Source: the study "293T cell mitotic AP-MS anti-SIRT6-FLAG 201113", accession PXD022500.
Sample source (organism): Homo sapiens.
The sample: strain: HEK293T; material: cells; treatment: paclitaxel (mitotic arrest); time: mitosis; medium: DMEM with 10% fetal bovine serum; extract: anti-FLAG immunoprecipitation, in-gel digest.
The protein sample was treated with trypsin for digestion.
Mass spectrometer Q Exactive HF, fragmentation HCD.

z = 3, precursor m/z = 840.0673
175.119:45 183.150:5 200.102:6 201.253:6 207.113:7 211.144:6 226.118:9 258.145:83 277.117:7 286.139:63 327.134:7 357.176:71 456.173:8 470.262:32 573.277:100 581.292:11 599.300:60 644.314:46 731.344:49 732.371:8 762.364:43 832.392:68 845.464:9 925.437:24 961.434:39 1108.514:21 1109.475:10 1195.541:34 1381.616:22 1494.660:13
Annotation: 175.119 y1+ +R, 573.277 y4+ +PWD, 644.314 y5+ +A, 731.344 y6+ +S, 832.392 y7+ +T, 961.434 y8+ +E, 1108.514 y9+ +F, 1195.541 y10+ +S, 1381.616 y12+ +GE, 1494.660 y13+ +L, 286.139 b2+ +(+57.02)-DL, 357.176 b3+ +A, 470.262 b4+ +L, 599.300 b5+ +E, 762.364 b6+ +Y, 925.437 b7+ +Y, 581.292 b5-H2O+, 258.145 a2+, 277.117 internal-FE, 327.134 internal-YY, 456.173 internal-EYY
Interpretation: (+57.02)-DLALEYYVLGESFETSAPWDR, probability 0.65 / D(+57.02)LALEYYVLGESFETSAPWDR, probability 0.10
The site of the modification is ambiguous.
Observed mass: 2517.180 Da